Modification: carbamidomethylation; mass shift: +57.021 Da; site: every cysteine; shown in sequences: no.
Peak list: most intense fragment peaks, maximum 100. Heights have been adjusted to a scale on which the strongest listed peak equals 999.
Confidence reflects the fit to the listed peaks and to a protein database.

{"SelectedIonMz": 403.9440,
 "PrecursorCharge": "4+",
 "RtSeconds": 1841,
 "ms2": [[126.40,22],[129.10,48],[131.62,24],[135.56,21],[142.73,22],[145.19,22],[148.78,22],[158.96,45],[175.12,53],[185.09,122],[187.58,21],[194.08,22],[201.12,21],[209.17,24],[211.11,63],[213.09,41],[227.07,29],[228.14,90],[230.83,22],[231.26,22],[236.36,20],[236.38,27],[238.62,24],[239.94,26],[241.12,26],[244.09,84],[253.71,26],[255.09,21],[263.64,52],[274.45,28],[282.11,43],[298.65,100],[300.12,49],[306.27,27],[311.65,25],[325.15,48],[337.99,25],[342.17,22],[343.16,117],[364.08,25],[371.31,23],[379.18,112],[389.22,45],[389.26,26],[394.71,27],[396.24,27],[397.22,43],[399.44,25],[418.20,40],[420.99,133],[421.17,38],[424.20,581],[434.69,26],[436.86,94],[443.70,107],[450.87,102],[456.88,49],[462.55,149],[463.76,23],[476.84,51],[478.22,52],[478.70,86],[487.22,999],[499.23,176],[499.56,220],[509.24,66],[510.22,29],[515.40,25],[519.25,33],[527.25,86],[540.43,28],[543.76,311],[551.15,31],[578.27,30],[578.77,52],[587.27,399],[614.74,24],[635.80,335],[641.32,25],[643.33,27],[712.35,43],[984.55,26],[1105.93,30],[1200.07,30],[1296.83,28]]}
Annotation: 175.12 (y1), 185.09 (internal-PS), 201.12 (internal-SI), 211.11 (b2-NH3), 213.09 (internal-DP), 228.14 (b2), 244.09 (internal-QD), 282.11 (internal-DPS-H2O), 300.12 (internal-DPS), 325.15 (y7^3+), 343.16 (b3), 379.18 (y5^2+), 399.44 (prec-H2O^4+), 424.20 (y10^3+), 434.69 (y6-H2O^2+), 443.70 (y6^2+), 462.55 (y11^3+), 478.70 (y7-NH3^2+), 487.22 (y7^2+), 509.24 (b5-H2O), 510.22 (b5-NH3), 527.25 (b5), 543.76 (y8^2+), 578.27 (y9-H2O^2+), 578.77 (y9-NH3^2+), 587.27 (y9^2+), 635.80 (y10^2+)
Top candidate: VQDPSISEHECRR, probability 99%
Modified residues: only the fixed ones; Calculated mass: 1611.7424 Da; Precursor mass error: +2.8 ppm; Matched intensity: 64%; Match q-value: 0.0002; Source protein: Pre-mRNA-splicing factor cwf21 (cwf21, O14161)

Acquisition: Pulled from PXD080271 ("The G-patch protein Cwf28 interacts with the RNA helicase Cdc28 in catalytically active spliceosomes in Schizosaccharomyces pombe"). This one is from Schizosaccharomyces pombe. Recorded for this sample: strain: h- cwf28-TAP::KanMX4; genotype: Cwf28 C-terminally TAP-tagged; material: tandem affinity purification eluate from cells; treatment: bait: Cwf28-TAP; medium: YE + 5S, 32 °C; extract: tandem affinity purification, tryptic digest. Digestion protease: trypsin. The mass spectrometer used was LTQ Orbitrap Elite, with HCD as the fragmentation method.